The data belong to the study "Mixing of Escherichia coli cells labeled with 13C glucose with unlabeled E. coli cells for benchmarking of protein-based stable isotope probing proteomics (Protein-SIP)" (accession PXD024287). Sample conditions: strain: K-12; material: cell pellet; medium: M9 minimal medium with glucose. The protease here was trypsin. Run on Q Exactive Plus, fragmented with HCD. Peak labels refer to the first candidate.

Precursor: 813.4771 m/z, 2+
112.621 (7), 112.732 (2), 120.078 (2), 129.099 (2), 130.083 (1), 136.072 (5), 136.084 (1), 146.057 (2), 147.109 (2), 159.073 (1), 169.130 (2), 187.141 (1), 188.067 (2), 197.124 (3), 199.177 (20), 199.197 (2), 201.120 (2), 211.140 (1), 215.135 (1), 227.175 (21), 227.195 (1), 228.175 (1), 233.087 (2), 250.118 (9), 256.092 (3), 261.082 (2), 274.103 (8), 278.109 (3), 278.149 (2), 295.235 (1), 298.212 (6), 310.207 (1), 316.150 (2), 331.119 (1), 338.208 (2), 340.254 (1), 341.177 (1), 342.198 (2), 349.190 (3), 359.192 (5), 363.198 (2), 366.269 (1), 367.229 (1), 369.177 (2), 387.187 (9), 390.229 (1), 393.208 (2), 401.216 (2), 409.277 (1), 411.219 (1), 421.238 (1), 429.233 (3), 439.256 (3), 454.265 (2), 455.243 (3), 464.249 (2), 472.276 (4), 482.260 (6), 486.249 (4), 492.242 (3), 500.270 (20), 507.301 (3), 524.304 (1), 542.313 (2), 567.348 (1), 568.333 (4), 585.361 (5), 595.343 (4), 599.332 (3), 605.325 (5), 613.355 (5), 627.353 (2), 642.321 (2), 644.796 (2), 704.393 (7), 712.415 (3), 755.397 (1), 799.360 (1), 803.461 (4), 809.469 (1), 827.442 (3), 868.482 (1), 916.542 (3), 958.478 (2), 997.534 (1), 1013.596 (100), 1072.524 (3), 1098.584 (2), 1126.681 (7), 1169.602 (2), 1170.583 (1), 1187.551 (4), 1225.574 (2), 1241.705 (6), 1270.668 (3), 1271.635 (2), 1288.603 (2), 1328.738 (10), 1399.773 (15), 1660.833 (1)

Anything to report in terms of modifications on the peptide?
The answer is no.

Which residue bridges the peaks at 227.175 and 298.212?
The interval measures 71.037 and matches alanine (A), residue mass 71.037.

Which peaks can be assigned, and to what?
ion	m/z
b2	227.175
ASD-H2O internal	256.092
ASD internal	274.103
b3	298.212
SDI internal	316.150
y3	363.198
b4-H2O	367.229
LASD internal	387.187
PLVV internal	409.277
DIPL internal	439.256
a5	472.276
b5-H2O	482.260
y4	492.242
b5	500.270
y9^2	507.301
a6	585.361
b6-H2O	595.343
y5	605.325
b6	613.355
y6	704.393
y7	803.461
y8	916.542
y9	1013.596
y10	1126.681
y11	1241.705
y12	1328.738
y13	1399.773

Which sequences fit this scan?
LLASDIPLVVIETSR
Posterior probability: 0.99
Lower-ranked matches: none found

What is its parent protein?
Putative cation/proton antiporter YbaL (ybaL, P39830), residues 436 to 450.

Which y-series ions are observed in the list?
y3, y4, y5, y6, y7, y8, y9, y10, y11, y12 and y13.

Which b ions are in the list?
b2, b3, b5 and b6.